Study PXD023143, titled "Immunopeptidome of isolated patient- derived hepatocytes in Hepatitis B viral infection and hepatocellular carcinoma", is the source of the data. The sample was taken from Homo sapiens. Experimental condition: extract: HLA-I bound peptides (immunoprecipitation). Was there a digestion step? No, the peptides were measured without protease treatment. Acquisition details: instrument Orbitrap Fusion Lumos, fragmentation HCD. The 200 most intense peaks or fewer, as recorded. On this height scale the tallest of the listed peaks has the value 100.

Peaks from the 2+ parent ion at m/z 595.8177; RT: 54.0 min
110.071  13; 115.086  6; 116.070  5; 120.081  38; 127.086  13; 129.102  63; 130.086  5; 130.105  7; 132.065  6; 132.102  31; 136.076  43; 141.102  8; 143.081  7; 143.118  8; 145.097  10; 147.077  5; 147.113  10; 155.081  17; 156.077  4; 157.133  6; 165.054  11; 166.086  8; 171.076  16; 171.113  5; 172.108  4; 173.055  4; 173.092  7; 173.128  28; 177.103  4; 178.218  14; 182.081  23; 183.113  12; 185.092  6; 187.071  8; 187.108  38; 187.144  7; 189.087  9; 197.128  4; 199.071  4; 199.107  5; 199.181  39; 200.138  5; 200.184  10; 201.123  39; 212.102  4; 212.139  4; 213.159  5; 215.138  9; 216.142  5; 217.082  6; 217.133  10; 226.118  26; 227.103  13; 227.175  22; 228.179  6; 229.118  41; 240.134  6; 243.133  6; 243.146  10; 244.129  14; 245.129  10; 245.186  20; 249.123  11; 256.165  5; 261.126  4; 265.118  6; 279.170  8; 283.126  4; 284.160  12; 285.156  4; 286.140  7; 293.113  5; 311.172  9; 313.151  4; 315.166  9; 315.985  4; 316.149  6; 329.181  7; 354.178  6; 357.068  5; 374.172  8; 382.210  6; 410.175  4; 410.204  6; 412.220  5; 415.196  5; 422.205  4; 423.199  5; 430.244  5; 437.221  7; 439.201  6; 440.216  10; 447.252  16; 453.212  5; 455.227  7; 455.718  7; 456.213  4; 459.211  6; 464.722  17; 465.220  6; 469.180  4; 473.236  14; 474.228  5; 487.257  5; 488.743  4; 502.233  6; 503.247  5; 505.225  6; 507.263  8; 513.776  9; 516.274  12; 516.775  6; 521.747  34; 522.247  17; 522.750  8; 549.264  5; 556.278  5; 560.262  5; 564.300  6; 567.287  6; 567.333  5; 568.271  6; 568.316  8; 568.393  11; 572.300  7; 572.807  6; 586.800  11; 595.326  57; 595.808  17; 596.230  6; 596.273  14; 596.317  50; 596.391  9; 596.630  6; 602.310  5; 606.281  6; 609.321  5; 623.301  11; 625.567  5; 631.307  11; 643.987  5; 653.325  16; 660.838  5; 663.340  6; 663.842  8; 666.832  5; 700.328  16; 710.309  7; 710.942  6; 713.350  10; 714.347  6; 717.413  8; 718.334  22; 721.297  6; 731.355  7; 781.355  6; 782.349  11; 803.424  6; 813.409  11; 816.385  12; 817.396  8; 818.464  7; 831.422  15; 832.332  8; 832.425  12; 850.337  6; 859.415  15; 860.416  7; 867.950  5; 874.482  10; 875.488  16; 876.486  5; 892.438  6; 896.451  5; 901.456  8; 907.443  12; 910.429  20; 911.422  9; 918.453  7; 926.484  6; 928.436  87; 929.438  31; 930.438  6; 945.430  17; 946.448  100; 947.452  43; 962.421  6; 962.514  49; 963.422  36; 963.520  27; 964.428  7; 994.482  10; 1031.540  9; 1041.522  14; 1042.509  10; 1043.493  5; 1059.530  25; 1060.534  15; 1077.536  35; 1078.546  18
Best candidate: IDSGTKEGASIL (99%)
Formula: C50H87N13O20
Precursor error: +1.5 ppm
Share of listed intensity explained: 33%
Backbone bonds with an ion: 10 of 11
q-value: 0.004
Species: Homo sapiens
Annotated peaks: {"132.102": "y1", "201.123": "a2", "227.175": "y2-H2O", "228.179": "y2-H2O iso1", "229.118": "b2", "245.186": "y2", "315.166": "internal-KEG", "316.149": "b3", "329.181": "internal-GASI", "456.213": "b5-H2O", "464.722": "b10-H2O(2+)", "465.220": "b10-H2O(2+) iso1", "602.310": "b6", "713.350": "b7-H2O", "714.347": "b7-H2O iso1", "717.413": "y7", "731.355": "b7", "818.464": "y8", "831.422": "a9", "832.425": "a9 iso1", "859.415": "b9", "860.416": "b9 iso1", "875.488": "y9", "876.486": "y9 iso1", "918.453": "a10", "928.436": "b10-H2O", "929.438": "b10-H2O iso1", "930.438": "b10-H2O iso2", "946.448": "b10", "947.452": "b10 iso1", "962.514": "y10", "963.520": "y10 iso1", "1031.540": "a11", "1041.522": "b11-H2O", "1042.509": "b11-NH3", "1059.530": "b11", "1060.534": "b11 iso1", "1077.536": "y11", "1078.546": "y11 iso1"}